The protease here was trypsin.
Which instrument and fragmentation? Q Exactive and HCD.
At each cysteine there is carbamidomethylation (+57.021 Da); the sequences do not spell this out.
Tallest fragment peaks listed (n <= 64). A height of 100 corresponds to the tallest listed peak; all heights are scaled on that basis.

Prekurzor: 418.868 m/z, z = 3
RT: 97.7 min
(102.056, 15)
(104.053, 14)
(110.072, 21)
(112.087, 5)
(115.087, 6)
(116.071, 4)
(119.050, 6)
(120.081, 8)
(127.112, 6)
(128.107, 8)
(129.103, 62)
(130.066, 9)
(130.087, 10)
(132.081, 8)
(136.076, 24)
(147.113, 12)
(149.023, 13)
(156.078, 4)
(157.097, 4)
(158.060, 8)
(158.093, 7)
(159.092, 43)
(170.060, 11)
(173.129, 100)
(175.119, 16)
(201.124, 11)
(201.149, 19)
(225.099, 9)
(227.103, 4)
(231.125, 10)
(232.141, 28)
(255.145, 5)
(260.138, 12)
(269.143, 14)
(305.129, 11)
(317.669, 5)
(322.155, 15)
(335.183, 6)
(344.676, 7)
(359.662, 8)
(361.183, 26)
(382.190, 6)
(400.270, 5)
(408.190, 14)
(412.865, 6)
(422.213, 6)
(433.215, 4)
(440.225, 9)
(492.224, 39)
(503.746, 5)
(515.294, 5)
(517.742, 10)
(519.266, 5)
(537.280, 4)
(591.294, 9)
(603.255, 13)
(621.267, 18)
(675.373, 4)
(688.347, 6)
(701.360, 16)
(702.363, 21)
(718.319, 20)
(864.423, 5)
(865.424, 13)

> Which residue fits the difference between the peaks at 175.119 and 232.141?
Gap 57.022: glycine (G), residue mass 57.021.

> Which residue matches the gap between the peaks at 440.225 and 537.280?
With a residue mass of 97.053, proline (P) matches the gap of 97.055.

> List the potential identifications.
SKHSPPEMEGR
Est. probability: 0.98

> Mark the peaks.
y1+ +R at 175.119 | y2+ +G at 232.141 | y3+ +E at 361.183 | y4+ +M at 492.224 | y5+ +E at 621.267 | y6+ +P at 718.319 | y6++ at 359.662 | y7++ +P at 408.190 | b4+ at 440.225 | b5+ +P at 537.280 | b5++ at 269.143 | b6++ +P at 317.669 | b7++ +E at 382.190 | y1-NH3+ at 158.093 | y5-H2O+ at 603.255 | b3-H2O+ at 335.183 | b4-H2O+ at 422.213 | b5-H2O+ at 519.266 | b5-H2O++ at 260.138 | precursor-H2O+++ at 412.865 | E immonium at 102.056 | M immonium at 104.053 | H immonium at 110.072 | R-NH3 immonium at 112.087

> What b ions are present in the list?
b4, b5, b6 and b7.

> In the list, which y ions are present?
y1, y2, y3, y4, y5, y6 and y7.

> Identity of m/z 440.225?
m/z 440.225, ion b4+, the first 4 residues (SKHS), charge 1+.

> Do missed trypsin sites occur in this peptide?
Missed sites: 1, after K2.